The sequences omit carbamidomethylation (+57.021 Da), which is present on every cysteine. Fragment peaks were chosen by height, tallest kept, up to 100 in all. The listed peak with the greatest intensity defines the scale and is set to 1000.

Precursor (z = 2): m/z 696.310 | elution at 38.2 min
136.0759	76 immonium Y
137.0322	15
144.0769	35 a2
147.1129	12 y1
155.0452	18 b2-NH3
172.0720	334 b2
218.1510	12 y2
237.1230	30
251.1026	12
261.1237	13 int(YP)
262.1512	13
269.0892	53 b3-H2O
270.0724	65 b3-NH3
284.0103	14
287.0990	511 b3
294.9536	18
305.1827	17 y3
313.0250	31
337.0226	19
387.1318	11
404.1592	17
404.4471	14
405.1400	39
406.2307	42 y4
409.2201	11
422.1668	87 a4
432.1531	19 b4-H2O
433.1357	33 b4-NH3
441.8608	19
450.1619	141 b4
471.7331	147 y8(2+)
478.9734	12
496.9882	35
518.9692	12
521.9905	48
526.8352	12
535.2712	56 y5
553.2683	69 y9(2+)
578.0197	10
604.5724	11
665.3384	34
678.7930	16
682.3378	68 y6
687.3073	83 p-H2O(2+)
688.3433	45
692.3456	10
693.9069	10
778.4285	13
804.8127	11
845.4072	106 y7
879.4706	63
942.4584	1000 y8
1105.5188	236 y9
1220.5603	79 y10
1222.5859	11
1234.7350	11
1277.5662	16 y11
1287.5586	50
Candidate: NGDYPYFETSAK
Assignment confidence: 99%
PTMs: none
Chemical formula: C63H86N14O22
Matched intensity: 83%
Protein: Ras-related protein Rab-9A (RAB9A, P51151)
Residues: 145-156
Taxon: Homo sapiens
Neutral mass: 1390.605 Da
Residues the ladder does not order: none

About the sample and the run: The origin of the sample is Homo sapiens. Peptides were fragmented with HCD.